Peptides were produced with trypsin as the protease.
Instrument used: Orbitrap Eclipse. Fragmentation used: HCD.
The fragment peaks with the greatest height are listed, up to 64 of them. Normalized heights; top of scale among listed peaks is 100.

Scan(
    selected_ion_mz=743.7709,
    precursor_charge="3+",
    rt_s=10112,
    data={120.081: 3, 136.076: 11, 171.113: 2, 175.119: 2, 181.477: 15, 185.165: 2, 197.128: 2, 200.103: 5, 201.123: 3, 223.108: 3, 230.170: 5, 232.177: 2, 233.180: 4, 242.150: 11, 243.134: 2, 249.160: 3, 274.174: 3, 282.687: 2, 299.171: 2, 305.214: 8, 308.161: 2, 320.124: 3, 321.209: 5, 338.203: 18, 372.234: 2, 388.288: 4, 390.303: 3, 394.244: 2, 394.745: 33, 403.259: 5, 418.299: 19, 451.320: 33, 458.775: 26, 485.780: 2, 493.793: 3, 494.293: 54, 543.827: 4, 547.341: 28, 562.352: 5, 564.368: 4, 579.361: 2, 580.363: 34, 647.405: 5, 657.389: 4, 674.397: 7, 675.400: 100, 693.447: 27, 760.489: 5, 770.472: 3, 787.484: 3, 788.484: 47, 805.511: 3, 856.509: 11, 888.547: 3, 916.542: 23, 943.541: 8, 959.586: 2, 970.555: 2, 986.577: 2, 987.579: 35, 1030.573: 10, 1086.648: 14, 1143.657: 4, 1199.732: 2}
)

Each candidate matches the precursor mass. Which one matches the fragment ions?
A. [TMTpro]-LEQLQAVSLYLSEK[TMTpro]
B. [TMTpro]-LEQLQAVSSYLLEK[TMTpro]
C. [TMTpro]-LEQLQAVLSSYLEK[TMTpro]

Option C. For the b and y ions, the match counts are 12 for A, 12 for B and 16 for C.

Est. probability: 99%
Fragment annotation:
- 136.076: imm Y
- 171.113: int(AV)
- 200.103: int(QA)
- 201.123: int(LS)
- 242.150: int(QL)
- 243.134: int(LE)
- 299.171: int(QAV)
- 305.214: tag ion
- 390.303: a(1)
- 418.299: b(1)
- 451.320: y(1)
- 547.341: b(2)
- 562.352: y(2)-H2O
- 580.363: y(2)
- 647.405: a(3)
- 657.389: y(9) 2+
- 675.400: b(3)
- 693.447: y(3)
- 760.489: a(4)
- 770.472: b(4)-H2O
- 788.484: b(4)
- 856.509: y(4)
- 888.547: a(5)
- 916.542: b(5)
- 943.541: y(5)
- 959.586: a(6)
- 970.555: b(6)-NH3
- 987.579: b(6)
- 1030.573: y(6)
- 1086.648: b(7)
- 1143.657: y(7)
- 1199.732: b(8)